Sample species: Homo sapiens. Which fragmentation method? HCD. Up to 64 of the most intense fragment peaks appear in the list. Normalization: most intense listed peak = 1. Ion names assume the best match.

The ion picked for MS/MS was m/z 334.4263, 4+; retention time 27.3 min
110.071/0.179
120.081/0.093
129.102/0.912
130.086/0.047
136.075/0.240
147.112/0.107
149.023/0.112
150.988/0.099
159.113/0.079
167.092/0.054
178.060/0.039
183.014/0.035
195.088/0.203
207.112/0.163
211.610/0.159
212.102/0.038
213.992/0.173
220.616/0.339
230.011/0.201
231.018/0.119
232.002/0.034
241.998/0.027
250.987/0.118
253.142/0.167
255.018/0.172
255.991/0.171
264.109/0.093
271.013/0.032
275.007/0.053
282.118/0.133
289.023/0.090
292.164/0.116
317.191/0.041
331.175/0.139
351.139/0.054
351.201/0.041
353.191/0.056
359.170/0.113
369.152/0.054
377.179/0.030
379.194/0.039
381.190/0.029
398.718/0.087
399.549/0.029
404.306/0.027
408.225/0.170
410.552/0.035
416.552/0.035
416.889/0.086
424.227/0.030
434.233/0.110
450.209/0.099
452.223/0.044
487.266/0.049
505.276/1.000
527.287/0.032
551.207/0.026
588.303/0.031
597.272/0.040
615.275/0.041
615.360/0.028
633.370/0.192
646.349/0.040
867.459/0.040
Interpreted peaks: y(1) = 147.11 | y(3) = 351.20 | y(4) = 408.23 | y(5) = 505.28 | y(5)++ = 253.14 | y(6) = 633.37 | y(6)++ = 317.19 | y(7)++ = 398.72 | y(8) = 867.46 | y(8)++ = 434.23 | y(10)++ = 527.29 | y(12)+++ = 416.55 | b(3) = 282.12 | b(4) = 369.15 | y(1)-H2O = 129.10 | y(1)-NH3 = 130.09 | b(3)-H2O = 264.11 | b(4)-H2O = 351.14 | b(5)-H2O = 450.21 | int. GH-CO = 167.09 | int. GH = 195.09 | int. PGG = 212.10 | int. YK = 292.16 | int. PGGF = 359.17 | int. GHSV = 381.19 | imm(H) = 110.07 | imm(F) = 120.08 | imm(Y) = 136.08
Proposed peptides:
  SGHSVAYKPGGFK: almost certain, 99%
Intensity explained: 60%; Cleavages seen: 10 of 12; Protein: Claudin-18 (CLDN18, P56856); Observed mass: 1333.676 Da; Order not shown by the fragments: G2-H3, G11-F12